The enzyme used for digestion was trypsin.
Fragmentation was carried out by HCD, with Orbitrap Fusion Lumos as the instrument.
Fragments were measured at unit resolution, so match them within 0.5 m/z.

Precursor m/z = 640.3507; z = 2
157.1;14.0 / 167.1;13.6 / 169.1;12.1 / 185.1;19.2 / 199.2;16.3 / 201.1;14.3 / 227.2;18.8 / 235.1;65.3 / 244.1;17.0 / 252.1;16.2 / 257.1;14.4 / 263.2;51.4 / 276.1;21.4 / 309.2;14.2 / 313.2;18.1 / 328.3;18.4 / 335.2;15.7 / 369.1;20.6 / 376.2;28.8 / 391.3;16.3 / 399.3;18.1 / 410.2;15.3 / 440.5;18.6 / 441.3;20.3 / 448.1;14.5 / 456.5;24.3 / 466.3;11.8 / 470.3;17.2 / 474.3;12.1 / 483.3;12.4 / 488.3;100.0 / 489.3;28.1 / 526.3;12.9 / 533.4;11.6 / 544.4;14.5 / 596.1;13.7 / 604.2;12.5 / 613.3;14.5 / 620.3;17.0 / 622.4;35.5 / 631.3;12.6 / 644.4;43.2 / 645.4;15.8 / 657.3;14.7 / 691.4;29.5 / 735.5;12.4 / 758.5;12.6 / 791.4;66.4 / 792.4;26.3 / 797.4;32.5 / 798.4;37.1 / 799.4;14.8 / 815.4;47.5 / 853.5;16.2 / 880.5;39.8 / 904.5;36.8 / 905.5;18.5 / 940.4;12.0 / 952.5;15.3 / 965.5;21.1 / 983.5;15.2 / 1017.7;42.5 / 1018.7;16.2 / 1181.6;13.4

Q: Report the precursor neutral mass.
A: 1278.687 Da. Working: subtract the proton mass 1.00728 from the m/z, then multiply by 2.

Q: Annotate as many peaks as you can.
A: 276.1: y2 +EK, 391.3: y3 +D, 488.3: y4 +P, 644.4: y6 +GV, 791.4: y7 +F, 904.5: y8 +L, 1017.7: y9 +I, 263.2: b2 +YV, 376.2: b3 +I, 470.3: y4-H2O, 235.1: a2, 631.3: parent-H2O^2+, 645.4: y6 M+1, 905.5: y8 M+1, 1018.7: y9 M+1

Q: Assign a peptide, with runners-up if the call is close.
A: YVILFGVPDEK (99%)